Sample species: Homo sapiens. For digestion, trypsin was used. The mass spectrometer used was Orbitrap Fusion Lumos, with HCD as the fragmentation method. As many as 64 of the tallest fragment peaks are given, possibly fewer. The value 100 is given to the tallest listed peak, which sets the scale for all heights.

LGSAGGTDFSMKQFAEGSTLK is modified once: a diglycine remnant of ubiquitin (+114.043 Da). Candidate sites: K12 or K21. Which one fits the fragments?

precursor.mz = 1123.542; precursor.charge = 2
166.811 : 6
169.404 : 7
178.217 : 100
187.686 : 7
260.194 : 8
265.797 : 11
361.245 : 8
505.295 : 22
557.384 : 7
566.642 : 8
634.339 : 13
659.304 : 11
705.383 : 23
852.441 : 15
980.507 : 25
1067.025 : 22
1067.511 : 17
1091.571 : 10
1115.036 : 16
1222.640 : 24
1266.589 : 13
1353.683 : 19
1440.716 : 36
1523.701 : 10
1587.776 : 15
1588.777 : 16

K12, not K21, is consistent with y(5) at 505.295, y(7) at 705.383 and y(9) at 980.507. Site: K12. Peptide: LGSAGGTDFSMK(gg)QFAEGSTLK.

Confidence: 99%
Fragment annotation: 260.194 [y(2)] | 361.245 [y(3)] | 505.295 [y(5)] | 634.339 [y(6)] | 659.304 [b(8)] | 705.383 [y(7)] | 852.441 [y(8)] | 980.507 [y(9)] | 1115.036 [precursor-17^2] | 1222.640 [y(10)] | 1266.589 [b(12)] | 1353.683 [y(11)] | 1440.716 [y(12)] | 1523.701 [b(14)-18] | 1587.776 [y(13)] | 1588.777 [y(13)+i]